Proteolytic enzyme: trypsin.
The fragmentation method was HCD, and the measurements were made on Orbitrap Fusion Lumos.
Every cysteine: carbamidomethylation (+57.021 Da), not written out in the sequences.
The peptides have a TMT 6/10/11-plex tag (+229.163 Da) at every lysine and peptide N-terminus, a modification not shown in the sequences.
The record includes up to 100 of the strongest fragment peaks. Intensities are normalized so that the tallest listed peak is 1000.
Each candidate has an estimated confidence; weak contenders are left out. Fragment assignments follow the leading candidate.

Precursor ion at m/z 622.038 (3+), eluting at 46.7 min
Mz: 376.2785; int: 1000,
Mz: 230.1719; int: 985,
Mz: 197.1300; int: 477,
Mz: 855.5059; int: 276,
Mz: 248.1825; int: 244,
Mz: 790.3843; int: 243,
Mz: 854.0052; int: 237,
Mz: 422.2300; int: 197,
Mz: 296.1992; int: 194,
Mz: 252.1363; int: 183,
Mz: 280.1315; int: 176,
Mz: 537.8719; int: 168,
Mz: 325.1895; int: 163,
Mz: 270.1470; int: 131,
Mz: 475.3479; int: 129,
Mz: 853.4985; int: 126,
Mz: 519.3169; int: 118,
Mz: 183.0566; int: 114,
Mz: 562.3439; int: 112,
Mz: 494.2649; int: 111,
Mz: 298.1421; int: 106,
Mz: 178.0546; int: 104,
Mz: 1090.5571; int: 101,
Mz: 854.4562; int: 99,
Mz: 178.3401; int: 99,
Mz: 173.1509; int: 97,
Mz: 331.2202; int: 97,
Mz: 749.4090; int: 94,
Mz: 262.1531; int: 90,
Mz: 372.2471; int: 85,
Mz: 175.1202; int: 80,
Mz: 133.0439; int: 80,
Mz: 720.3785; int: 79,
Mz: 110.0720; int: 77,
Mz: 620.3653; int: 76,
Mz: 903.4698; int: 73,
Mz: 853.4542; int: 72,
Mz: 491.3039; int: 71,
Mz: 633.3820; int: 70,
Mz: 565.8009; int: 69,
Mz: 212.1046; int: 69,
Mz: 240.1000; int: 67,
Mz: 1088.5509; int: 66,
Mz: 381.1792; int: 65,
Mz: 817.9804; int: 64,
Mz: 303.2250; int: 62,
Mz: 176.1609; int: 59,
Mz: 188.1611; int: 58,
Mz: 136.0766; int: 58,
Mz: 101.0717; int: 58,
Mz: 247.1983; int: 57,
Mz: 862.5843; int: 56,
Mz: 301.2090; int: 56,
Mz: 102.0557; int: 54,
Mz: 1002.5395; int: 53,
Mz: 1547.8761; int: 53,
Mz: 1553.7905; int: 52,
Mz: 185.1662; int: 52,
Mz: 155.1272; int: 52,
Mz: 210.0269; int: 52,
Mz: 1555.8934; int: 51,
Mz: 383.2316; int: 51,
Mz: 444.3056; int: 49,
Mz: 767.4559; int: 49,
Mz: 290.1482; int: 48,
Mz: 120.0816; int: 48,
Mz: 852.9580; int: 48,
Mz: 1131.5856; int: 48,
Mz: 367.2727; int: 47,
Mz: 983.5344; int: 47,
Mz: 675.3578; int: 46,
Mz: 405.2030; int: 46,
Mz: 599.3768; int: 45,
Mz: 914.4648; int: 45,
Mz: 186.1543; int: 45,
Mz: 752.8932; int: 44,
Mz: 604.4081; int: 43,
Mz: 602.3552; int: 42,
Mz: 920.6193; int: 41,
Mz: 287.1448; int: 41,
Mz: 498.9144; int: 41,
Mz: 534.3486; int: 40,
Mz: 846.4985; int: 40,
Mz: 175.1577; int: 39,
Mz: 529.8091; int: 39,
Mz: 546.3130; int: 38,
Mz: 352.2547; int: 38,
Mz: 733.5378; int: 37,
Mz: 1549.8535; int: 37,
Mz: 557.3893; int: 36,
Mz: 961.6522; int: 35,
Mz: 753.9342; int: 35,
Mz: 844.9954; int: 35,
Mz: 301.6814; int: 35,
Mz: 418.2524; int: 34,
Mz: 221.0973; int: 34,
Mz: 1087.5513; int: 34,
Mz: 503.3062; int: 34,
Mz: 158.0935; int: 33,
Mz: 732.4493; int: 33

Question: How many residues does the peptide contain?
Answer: It contains 10 residues.

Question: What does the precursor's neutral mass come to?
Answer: Multiplying (m/z − 1.00728) by 3 gives a neutral mass of 1863.092 Da.

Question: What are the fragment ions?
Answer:
mz,ion
376.2785,y1 +K
733.5378,y2 +K
367.2727,y2(2+)
862.5843,y3 +E
961.6522,y4 +V
537.8719,y5(2+) +L
767.4559,y9(2+)
331.2202,b1 +T
418.2524,b2 +S
546.3130,b3 +Q
675.3578,b4 +E
790.3843,b5 +D
903.4698,b6 +L
1002.5395,b7 +V
1131.5856,b8 +E
303.2250,a1
101.0717,Q immonium
102.0557,E immonium
230.1719,whole tag

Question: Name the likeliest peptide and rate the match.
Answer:
#1 TSQEDLVEKK (0.99)

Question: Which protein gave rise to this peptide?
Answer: Complement factor I (CFI, P05156, Homo sapiens), residues 23 to 32.

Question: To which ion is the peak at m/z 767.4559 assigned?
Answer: You are looking at y9(2+) at m/z 767.4559, which corresponds to the last 9 residues (SQEDLVEKK), charge 2+.

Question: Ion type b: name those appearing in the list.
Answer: b1, b2, b3, b4, b5, b6, b7 and b8.

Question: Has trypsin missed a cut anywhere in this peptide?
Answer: Missed cleavages: 1; C-terminal to K9.